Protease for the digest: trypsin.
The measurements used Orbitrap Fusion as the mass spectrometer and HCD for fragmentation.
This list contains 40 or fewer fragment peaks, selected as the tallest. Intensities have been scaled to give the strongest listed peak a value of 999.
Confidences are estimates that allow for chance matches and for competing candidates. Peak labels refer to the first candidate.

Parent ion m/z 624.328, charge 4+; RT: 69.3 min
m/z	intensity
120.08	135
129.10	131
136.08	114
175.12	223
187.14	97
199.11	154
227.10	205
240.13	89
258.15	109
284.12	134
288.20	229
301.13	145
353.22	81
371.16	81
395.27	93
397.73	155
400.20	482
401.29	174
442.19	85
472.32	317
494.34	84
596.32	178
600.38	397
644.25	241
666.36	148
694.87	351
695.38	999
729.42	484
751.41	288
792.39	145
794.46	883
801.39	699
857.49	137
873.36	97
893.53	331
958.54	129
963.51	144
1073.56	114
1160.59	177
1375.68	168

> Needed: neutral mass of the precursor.
Multiplying (m/z − 1.00728) by 4 gives a neutral mass of 2493.283 Da.

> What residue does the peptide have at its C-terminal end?
Arginine, R.

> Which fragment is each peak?
175.12 -> y1 +R, 288.20 -> y2 +L, 401.29 -> y3 +I, 472.32 -> y4 +A, 600.38 -> y5 +Q, 729.42 -> y6 +E, 857.49 -> y7 +Q, 958.54 -> y8 +T, 1073.56 -> y9 +D, 1160.59 -> y10 +S, 1375.68 -> y13 +GSA, 801.39 -> y15++ +PE, 301.13 -> b2 +YH, 400.20 -> b3 +V, 596.32 -> b5 +PV, 695.38 -> b6 +V, 794.46 -> b7 +V, 397.73 -> b7++, 893.53 -> b8 +V, 792.39 -> y15-H2O++, 199.11 -> int(PE-CO), 227.10 -> int(PE), 284.12 -> int(PEG), 371.16 -> int(PEGS), 395.27 -> int(VPVV), 442.19 -> int(PEGSA), 494.34 -> int(PVVVV), 136.08 -> immonium Y

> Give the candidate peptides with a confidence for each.
YHVPVVVVPEGSASDTQEQAILR, probability 0.99

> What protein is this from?
Dolichyl-diphosphooligosaccharide--protein glycosyltransferase subunit 2 (Rpn2, P25235), residues 267 to 289.

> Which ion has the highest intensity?
m/z 695.38 is identified as b6, representing the first 6 residues (YHVPVV), charge 1+.

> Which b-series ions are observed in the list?
b2, b3, b5, b6, b7 and b8.

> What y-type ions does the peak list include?
y1, y2, y3, y4, y5, y6, y7, y8, y9, y10, y13 and y15.